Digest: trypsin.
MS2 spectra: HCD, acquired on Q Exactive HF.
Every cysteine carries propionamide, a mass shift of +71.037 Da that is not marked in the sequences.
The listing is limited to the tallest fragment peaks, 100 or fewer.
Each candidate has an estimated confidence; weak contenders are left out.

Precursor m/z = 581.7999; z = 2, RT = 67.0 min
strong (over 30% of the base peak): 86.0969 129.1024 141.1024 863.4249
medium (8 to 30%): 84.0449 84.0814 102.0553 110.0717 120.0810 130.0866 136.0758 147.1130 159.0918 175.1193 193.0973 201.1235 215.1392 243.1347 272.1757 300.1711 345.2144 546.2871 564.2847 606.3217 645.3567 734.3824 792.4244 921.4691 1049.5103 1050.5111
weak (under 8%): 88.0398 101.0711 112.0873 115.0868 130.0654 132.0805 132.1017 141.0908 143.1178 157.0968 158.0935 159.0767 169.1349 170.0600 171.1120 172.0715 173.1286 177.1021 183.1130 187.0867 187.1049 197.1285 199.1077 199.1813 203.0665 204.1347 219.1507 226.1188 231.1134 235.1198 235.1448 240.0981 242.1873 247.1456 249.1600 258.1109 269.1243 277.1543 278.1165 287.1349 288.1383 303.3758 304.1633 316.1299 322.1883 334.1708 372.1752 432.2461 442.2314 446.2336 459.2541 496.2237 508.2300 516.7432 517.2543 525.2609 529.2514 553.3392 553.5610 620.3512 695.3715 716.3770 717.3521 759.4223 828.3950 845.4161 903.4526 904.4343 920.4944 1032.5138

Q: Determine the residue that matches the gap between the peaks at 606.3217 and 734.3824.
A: The step is 128.0607; glutamine (Q) has residue mass 128.0586 and matches it.

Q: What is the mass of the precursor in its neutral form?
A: The neutral mass is 1161.585 Da, from (m/z − 1.00728) × 2.

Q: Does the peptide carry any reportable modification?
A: Modifications to report: none.

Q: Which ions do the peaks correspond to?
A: 84.0449 -> imm. E-H2O, 84.0814 -> imm. K-NH3, 86.0969 -> imm. L/I, 101.0711 -> imm. Q, 102.0553 -> imm. E, 120.0810 -> imm. F, 129.1024 -> y1-H2O, 130.0866 -> y1-NH3, 147.1130 -> y1, 159.0918 -> imm. W, 272.1757 -> a2, 300.1711 -> b2, 345.2144 -> y3, 442.2314 -> y4-NH3, 459.2541 -> y4, 516.7432 -> y8-NH3^2, 525.2609 -> y8^2, 606.3217 -> y5, 716.3770 -> y6-H2O, 717.3521 -> y6-NH3, 734.3824 -> y6, 845.4161 -> y7-H2O, 863.4249 -> y7, 1049.5103 -> y8, 1050.5111 -> y8 isotope

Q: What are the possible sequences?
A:
  IWEQFNPTK (99%)

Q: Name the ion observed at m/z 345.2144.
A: The peak at m/z 345.2144 belongs to y3, i.e. the last 3 residues (PTK), charge 1+.

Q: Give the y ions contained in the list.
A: y1, y3, y4, y5, y6, y7 and y8.

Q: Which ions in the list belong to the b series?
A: b2.

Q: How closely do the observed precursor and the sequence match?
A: By calculation the m/z is 581.7982, which means an error of +2.9 ppm.